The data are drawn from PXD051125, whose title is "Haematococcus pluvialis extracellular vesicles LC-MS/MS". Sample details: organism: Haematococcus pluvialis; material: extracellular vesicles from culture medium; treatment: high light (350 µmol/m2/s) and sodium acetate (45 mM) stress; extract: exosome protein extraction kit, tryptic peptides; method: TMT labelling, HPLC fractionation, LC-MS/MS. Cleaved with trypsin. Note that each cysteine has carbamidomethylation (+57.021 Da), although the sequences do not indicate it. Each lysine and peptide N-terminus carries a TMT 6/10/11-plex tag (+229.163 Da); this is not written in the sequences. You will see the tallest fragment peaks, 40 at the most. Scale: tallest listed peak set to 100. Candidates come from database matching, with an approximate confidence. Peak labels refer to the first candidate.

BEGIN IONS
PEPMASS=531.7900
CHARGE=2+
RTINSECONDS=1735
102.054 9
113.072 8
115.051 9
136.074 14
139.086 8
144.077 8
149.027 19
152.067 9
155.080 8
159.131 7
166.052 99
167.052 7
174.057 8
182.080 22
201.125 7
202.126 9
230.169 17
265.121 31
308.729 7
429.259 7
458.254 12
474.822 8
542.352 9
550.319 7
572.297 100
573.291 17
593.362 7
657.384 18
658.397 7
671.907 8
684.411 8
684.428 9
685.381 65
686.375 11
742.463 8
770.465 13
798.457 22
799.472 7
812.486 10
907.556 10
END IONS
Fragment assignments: [(102.054, "y1-CH4SO"), (166.052, "y1"), (201.125, "y2-CH4SO"), (230.169, "whole tag"), (265.121, "y2"), (458.254, "b3"), (572.297, "b4"), (657.384, "a5"), (685.381, "b5"), (770.465, "a6"), (798.457, "b6")]
Leading candidate: GGNNILVM(+15.99) [confident]
Calculated monoisotopic mass: 1061.5742 Da; Matched intensity: 59%; Cleavages seen: 5 of 7; Termini: one end was not made by the enzyme; Order not fixed by the main ion series: G1-N3